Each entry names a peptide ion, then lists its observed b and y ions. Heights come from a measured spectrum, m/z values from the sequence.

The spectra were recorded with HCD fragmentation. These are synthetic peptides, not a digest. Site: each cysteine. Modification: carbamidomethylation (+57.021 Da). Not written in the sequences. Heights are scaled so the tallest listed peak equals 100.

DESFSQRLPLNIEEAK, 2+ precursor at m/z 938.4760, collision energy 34
#1 {147.113, 64} "y_1"
#2 {218.150, 100} "y_2"
#3 {245.077, 40} "b_2"
#4 {332.109, 28} "b_3"
#5 {347.193, 40} "y_3"
#6 {476.235, 43} "y_4"
#7 {479.177, 3} "b_4"
#8 {482.230, 5} "b_8^2+"
#9 {530.757, 9} "b_9^2+"
#10 {566.209, 3} "b_5"
#11 {587.299, 7} "b_10^2+"
#12 {589.319, 15} "y_5"
#13 {644.320, 24} "b_11^2+"
#14 {655.875, 2} "y_11^2+"
#15 {699.391, 4} "y_12^2+"
#16 {700.862, 17} "b_12^2+"
#17 {703.362, 13} "y_6"
#18 {765.383, 4} "b_13^2+"
#19 {772.925, 3} "y_13^2+"
#20 {816.441, 18} "y_14^2+"
#21 {816.446, 18} "y_7"
#22 {829.905, 2} "b_14^2+"
#23 {850.369, 33} "b_7"
#24 {865.423, 2} "b_15^2+"
#25 {880.963, 14} "y_15^2+"
#26 {913.499, 26} "y_8"
#27 {963.453, 46} "b_8"
#28 {1026.583, 6} "y_9"
#29 {1060.506, 2} "b_9"
#30 {1173.590, 21} "b_10"
#31 {1182.684, 3} "y_10"
#32 {1287.633, 24} "b_11"
#33 {1397.775, 4} "y_12"
#34 {1400.717, 7} "b_12"
#35 {1529.759, 5} "b_13"
#36 {1631.875, 2} "y_14"

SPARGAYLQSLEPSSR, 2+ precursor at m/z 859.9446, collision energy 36
#1 {175.119, 23} "y_1"
#2 {185.092, 16} "b_2"
#3 {256.129, 6} "b_3"
#4 {262.151, 4} "y_2"
#5 {349.183, 1} "y_3"
#6 {412.230, 14} "b_4"
#7 {446.236, 100} "y_4"
#8 {452.230, 3} "y_8^2+"
#9 {469.252, 1} "b_5"
#10 {472.751, 4} "b_9^2+"
#11 {516.267, 3} "b_10^2+"
#12 {540.289, 4} "b_6"
#13 {575.278, 7} "y_5"
#14 {688.362, 6} "y_6"
#15 {703.352, 6} "b_7"
#16 {732.384, 6} "y_13^2+"
#17 {767.902, 4} "y_14^2+"
#18 {775.394, 14} "y_7"
#19 {816.429, 13} "y_15^2+"
#20 {816.436, 13} "b_8"
#21 {903.453, 17} "y_8"
#22 {944.495, 7} "b_9"
#23 {1016.537, 14} "y_9"
#24 {1031.527, 8} "b_10"
#25 {1144.611, 6} "b_11"
#26 {1179.600, 15} "y_10"
#27 {1250.638, 5} "y_11"
#28 {1273.654, 46} "b_12"
#29 {1307.659, 29} "y_12"
#30 {1544.770, 1} "b_15"

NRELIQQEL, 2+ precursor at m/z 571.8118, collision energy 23
#1 {132.102, 12} "y_1"
#2 {261.145, 15} "y_2"
#3 {271.151, 6} "b_2"
#4 {313.685, 3} "b_5^2+"
#5 {377.714, 17} "b_6^2+"
#6 {389.203, 19} "y_3"
#7 {400.194, 4} "b_3"
#8 {441.743, 32} "b_7^2+"
#9 {506.265, 63} "b_8^2+"
#10 {513.278, 24} "b_4"
#11 {517.262, 18} "y_4"
#12 {626.362, 100} "b_5"
#13 {630.346, 6} "y_5"
#14 {743.430, 2} "y_6"
#15 {754.421, 76} "b_6"
#16 {872.472, 1} "y_7"
#17 {882.479, 50} "b_7"
#18 {1011.522, 16} "b_8"

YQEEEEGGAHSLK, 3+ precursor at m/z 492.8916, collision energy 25
#1 {147.113, 14} "y_1"
#2 {292.129, 43} "b_2"
#3 {306.677, 7} "y_6^2+"
#4 {335.188, 12} "y_7^2+"
#5 {347.229, 7} "y_3"
#6 {399.709, 5} "y_8^2+"
#7 {464.230, 13} "y_9^2+"
#8 {528.751, 10} "y_10^2+"
#9 {593.273, 100} "y_11^2+"
#10 {612.346, 6} "y_6"
#11 {657.302, 29} "y_12^2+"
#12 {669.368, 21} "y_7"
#13 {927.453, 9} "y_9"

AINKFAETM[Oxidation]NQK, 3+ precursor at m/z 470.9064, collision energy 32
#1 {147.113, 18} "y_1"
#2 {185.128, 54} "b_2"
#3 {195.111, 2} "y_3^2+"
#4 {275.171, 12} "y_2"
#5 {299.171, 7} "b_3"
#6 {319.152, 7} "y_5^2+"
#7 {389.214, 46} "y_3"
#8 {427.266, 8} "b_4"
#9 {492.726, 1} "y_8^2+"
#10 {536.250, 41} "y_4"
#11 {556.774, 34} "y_9^2+"
#12 {574.335, 23} "b_5"
#13 {613.795, 52} "y_10^2+"
#14 {637.297, 80} "y_5"
#15 {645.372, 15} "b_6"
#16 {670.337, 7} "y_11^2+"
#17 {766.340, 47} "y_6"
#18 {837.377, 93} "y_7"
#19 {984.445, 100} "y_8"
#20 {1112.541, 1} "y_9"